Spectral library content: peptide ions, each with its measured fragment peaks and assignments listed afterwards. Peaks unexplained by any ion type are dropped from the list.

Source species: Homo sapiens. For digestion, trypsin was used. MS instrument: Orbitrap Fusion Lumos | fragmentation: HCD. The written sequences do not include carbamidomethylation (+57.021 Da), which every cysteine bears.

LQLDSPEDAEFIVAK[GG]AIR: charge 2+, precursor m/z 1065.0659
[242.15, 52%] b2
[359.24, 26%] y3
[672.42, 34%] y5
[771.48, 43%] y6
[1031.62, 26%] y8
[1160.69, 44%] y9
[1231.73, 31%] y10
[1572.83, 100%] y13
[1659.89, 37%] y14
[1774.90, 42%] y15
Match probability: 99%